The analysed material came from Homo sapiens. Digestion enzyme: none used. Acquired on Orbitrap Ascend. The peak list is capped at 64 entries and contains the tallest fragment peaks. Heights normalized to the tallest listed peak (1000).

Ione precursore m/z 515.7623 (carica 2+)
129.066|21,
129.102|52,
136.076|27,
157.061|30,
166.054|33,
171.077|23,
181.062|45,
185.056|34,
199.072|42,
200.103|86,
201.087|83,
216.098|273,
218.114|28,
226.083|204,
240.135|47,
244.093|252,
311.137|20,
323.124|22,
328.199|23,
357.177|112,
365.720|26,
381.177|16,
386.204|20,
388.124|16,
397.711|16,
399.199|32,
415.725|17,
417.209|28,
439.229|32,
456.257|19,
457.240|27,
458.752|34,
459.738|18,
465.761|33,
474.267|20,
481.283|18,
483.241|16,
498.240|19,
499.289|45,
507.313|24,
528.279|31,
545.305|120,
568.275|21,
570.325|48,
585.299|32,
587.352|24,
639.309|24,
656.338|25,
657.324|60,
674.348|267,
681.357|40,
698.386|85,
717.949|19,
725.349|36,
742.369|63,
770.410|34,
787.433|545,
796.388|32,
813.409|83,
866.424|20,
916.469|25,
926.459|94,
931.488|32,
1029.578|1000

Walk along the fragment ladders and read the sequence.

The precursor appears at m/z 515.7623 with charge 2+; its neutral mass is 1029.510 Da.

Start at 19.018 (water plus a proton) and follow the y series from the C-terminus:
y2 218.114: +199.096 = a gap (could be A + Q, in either order)
y4 417.209: +199.095 = a gap (could be A + Q, in either order)
y5 545.305: +128.096 = K
y6 674.348: +129.043 = E
y7 787.433: +113.085 = L/I
y8 916.469: +129.036 = E
The last y ion falls 114.05 short of MH+, which corresponds to N

b series (read from the N-terminus; start 1.007, a proton):
b2 244.093: +243.086 = a gap (could be D + Q, or E + N, or G + W, in either order)
b3 357.177: +113.084 = L/I
b? 742.369: +385.192 = a gap that this step does not resolve
b? 813.409: +71.040 = A
Remaining mass between the last b ion and MH+ - H2O: 199.10 = a gap (could be A + Q, in either order)

Given the precursor mass, the b ion at 742.369 and the y ion at 417.209 break bonds that are 128.05 apart: Q

These steps get as far as NELEKQA[gap 199.096], leaving the gaps open. Each L may be isoleucine.

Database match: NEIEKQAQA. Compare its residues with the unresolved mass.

QA accounts for the 199.096 gap (calc. 199.096).
The peptide's calculated mass is 1029.509 Da.

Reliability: very strong
Ion assignments:
- y2-H2O, 200.10
- y2-NH3, 201.09
- a2, 216.10
- y2, 218.11
- b2-H2O, 226.08
- b2, 244.09
- int. KQA, 328.20
- b3, 357.18
- int. EKQ, 386.20
- y4-H2O, 399.20
- y4, 417.21
- int. KQAQ, 456.26
- int. EKQA, 457.24
- int. IEKQ, 499.29
- y5-NH3, 528.28
- y5, 545.31
- y6-H2O, 656.34
- y6-NH3, 657.32
- y6, 674.35
- b6-NH3, 725.35
- b6, 742.37
- y7-NH3, 770.41
- y7, 787.43
- b7-NH3, 796.39
- b7, 813.41
- y8, 916.47